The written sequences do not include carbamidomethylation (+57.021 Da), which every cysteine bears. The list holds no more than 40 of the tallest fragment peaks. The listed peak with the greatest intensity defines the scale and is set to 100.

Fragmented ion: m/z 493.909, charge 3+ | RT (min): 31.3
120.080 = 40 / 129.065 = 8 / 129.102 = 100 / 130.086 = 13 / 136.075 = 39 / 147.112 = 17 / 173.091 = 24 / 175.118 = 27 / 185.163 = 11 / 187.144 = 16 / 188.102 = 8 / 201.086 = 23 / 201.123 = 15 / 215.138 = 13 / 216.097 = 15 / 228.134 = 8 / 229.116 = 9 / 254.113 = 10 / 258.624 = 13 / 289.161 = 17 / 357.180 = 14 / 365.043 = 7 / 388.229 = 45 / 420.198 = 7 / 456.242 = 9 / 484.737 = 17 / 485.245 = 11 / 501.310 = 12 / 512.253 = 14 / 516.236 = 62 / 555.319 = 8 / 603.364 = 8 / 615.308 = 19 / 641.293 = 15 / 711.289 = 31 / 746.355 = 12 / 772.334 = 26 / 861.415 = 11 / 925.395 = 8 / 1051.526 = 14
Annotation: y4 516.24; Y immonium 136.08; y1 175.12; y5 615.31; a2 201.12; b3 357.18; y4^2 258.62; b2 229.12; b4 456.24; b5 555.32; y7 925.40
ID: VEQVVYM[Oxidation]VPEDR (confidence 99%)
Modified residues: oxidation on M7 | Elemental formula: C64H102N16O22S | Monoisotopic mass: 1478.7075 Da | Share of listed intensity explained: 29% | Bond coverage: 7 of 11 | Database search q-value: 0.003 | Source protein: Probable ATP-dependent RNA helicase DDX23 (ddx-23, Q95QN2) | Position in protein: 548-559 | Taxon: Caenorhabditis elegans | Neutral mass: 1478.705 Da | Order not fixed by the main ion series: V1-E2, Y6-M7, P9-D11

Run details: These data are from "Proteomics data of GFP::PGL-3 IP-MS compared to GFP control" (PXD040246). The biological material was derived from Caenorhabditis elegans. Conditions of this sample: material: embryos; treatment: heat stress (26 °C); extract: GFP-Trap immunoprecipitation. The peptides come from proteins digested with trypsin. Mass spectrometer: Orbitrap Exploris 480. Fragmentation method: HCD.